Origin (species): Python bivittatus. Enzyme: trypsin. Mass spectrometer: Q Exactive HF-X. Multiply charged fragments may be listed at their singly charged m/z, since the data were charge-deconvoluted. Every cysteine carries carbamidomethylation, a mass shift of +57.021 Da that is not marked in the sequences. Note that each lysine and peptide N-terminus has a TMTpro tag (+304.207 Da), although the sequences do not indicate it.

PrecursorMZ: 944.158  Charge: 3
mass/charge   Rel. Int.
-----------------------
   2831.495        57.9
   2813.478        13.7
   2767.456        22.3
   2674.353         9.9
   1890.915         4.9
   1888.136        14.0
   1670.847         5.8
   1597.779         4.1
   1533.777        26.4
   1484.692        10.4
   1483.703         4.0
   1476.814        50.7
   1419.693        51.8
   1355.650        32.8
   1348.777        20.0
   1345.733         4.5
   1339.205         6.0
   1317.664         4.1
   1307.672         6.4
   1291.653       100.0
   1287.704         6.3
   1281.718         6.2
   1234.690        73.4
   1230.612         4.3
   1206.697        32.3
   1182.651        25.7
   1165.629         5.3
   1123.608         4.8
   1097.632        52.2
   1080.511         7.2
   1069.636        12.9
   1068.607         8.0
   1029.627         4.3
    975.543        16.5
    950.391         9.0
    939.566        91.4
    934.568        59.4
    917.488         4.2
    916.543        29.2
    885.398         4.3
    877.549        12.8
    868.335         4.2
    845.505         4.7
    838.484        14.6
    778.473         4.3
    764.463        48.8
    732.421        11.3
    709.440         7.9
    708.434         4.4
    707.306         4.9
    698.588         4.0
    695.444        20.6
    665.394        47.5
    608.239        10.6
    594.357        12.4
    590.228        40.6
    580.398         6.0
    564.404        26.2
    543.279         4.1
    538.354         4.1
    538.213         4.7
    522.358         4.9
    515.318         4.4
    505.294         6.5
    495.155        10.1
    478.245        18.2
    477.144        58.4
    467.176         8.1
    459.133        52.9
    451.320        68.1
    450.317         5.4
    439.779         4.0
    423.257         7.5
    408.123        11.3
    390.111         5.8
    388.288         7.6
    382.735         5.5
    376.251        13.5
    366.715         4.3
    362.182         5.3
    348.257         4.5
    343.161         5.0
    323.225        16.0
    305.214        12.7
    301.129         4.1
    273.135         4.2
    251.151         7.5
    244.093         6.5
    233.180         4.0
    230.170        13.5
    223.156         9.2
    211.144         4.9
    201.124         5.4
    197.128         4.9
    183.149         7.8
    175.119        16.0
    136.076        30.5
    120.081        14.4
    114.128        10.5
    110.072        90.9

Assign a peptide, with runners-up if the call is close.
AFAAVLGYHIEPIM[Oxidation]LYQDMTAR
Estimated confidence: almost certain, 98%

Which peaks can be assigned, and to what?
110.072: imm H | 120.081: imm F | 136.076: imm Y | 175.119: y1 | 305.214: intact tag | 348.257: a1 | 376.251: b1 | 478.245: y4 | 594.357: b3 | 665.394: b4 | 764.463: b5 | 877.549: b6 | 934.568: b7 | 1069.636: a8 | 1080.511: y9-CH4SO | 1097.632: b8 | 1206.697: a9 | 1234.690: b9 | 1419.693: y12-CH4SO | 1476.814: b11 | 1483.703: y12

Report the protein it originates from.
von Willebrand factor A domain-containing protein 8 (VWA8, A0A9F2NQF7), residues 363 to 384.

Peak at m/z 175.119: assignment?
The m/z 175.119 peak is y1, meaning the last residue (R), charge 1+.